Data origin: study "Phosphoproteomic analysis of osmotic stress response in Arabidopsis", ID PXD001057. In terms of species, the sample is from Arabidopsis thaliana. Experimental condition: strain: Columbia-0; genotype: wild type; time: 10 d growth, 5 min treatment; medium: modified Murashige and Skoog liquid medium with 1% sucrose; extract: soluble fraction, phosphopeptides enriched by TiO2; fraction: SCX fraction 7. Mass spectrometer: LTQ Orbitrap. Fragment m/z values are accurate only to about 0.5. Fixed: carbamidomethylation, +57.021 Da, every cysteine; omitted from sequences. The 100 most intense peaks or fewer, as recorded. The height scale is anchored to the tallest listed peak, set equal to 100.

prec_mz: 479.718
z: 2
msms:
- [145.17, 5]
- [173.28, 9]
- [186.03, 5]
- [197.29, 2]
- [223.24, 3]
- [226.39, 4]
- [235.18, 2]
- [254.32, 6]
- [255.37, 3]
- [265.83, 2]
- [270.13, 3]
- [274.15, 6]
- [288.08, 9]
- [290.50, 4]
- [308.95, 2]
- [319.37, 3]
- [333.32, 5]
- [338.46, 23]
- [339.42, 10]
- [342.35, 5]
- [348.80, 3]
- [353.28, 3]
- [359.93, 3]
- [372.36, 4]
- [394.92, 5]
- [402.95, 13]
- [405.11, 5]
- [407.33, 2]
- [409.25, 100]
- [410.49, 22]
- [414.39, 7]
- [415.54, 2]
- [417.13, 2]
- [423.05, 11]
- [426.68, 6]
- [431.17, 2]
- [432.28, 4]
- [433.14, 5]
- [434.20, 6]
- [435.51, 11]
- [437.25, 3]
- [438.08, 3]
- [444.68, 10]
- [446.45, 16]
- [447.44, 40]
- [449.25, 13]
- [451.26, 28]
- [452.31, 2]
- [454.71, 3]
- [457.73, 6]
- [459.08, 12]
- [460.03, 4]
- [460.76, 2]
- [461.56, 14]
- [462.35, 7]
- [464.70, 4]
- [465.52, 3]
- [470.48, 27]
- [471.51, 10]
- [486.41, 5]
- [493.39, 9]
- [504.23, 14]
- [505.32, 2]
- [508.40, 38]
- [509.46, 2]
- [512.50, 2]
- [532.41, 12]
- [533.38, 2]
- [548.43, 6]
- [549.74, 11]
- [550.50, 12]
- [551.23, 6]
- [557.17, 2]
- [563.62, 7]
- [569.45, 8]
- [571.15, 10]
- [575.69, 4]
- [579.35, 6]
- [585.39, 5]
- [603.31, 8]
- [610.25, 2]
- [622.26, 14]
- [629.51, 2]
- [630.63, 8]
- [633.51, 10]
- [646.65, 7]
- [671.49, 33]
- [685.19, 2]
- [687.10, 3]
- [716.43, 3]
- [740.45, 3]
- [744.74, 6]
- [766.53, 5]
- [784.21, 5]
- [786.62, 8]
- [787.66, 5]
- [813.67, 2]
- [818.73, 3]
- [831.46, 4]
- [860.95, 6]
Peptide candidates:
1. N(deam)GDYVAYR (high, 99%)
Elemental formula: C42H59N11O15 | Explained intensity: 36% | Protein: Phosphoribosylformylglycinamidine cyclo-ligase, chloroplastic (PUR5, Q05728) | Residues: 369-376 | Organism: Arabidopsis thaliana
Ions assigned: y3 409.25, y4 508.40, y5 671.49, b4 451.26, y2 338.46, b5-H2O 532.41, b5 550.50, b2 173.28, b3 288.08, b6-H2O 603.31, y6 786.62, b4-NH3 434.20, a2 145.17, y6 iso1 787.66, b3-H2O 270.13, y4 iso1 509.46, b4 iso1 452.31